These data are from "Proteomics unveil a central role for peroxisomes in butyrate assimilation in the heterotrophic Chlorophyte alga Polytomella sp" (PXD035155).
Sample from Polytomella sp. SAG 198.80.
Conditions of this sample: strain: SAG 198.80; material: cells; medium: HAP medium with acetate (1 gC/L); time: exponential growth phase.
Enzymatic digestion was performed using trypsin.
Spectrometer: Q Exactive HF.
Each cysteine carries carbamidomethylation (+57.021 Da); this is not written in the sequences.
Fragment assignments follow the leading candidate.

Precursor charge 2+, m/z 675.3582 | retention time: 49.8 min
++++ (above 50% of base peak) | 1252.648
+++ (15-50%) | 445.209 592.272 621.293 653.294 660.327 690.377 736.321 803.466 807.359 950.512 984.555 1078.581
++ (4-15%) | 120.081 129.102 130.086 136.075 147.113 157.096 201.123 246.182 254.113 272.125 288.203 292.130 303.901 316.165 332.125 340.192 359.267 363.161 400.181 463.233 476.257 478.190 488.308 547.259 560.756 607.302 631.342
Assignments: y10 = 1252.648, y5 = 690.377, y8 = 1078.581, y6 = 803.466, b6 = 660.327, internal-FLW(ox)E = 592.272, internal-LW(ox)E = 445.209, y4 = 488.308, b4 = 400.181, immonium F = 120.081, b3-H2O = 254.113, internal-W(ox)E = 332.125, b5 = 547.259, a2 = 157.096, y1 = 147.113, internal-FLW(ox) = 463.233, y1-H2O = 129.102, internal-LW(ox) = 316.165, y3 = 359.267, y2 = 246.182, b3 = 272.125, y1-NH3 = 130.086
Possible identities:
#1 PSSQFLW(ox)ELVK (good, 90%)
Modified residues: oxidation on W7 | Chemical formula: C64H96N14O18 | Calculated mass: 1348.7027 Da | Error: -0.6 ppm | Intensity explained: 65% | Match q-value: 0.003 | Protein match: Ribosomal eL28/Mak16 domain-containing protein (PPAR00522_LOCUS1073, A0A7S0UR37) | Protein positions: 2-12 | Observed mass: 1348.702 Da